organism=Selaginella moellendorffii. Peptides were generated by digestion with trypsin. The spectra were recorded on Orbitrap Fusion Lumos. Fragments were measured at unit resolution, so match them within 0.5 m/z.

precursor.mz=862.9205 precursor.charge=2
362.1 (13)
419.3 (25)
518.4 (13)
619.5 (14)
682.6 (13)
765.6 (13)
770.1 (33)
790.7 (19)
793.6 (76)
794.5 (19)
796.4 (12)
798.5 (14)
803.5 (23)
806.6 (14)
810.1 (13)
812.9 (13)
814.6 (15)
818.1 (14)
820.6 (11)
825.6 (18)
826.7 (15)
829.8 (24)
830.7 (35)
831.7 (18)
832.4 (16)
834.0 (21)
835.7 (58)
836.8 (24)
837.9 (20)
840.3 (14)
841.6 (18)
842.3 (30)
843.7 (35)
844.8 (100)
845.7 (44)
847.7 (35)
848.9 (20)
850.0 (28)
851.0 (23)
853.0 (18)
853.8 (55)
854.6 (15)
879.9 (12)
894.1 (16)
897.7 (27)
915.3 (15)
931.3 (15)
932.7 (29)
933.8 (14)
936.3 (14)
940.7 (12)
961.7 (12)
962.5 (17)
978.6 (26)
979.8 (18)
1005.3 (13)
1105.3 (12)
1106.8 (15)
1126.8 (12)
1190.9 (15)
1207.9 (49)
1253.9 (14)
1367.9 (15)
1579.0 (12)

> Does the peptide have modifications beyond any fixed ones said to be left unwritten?
Yes, it carries acetylation on the N-terminus.

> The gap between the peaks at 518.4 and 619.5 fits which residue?
The peaks are 101.1 apart, matching threonine (T) with residue mass 101.0.

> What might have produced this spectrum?
* [Acetyl]-ATFGVTQNAPSHNPNK (confidence 99%)

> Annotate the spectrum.
  419.3 b4
  518.4 b5
  619.5 b6
  682.6 y13++
  793.6 y7
  794.5 y7 isotope
  806.6 y15++
  843.7 b8-H2O
  853.8 precursor-H2O++
  932.7 b9
  933.8 b9 isotope
  978.6 y9
  979.8 y9 isotope
  1106.8 y10
  1207.9 y11
  1367.9 b13
  1579.0 b15

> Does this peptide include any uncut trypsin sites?
None.

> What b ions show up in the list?
b4, b5, b6, b9, b13 and b15.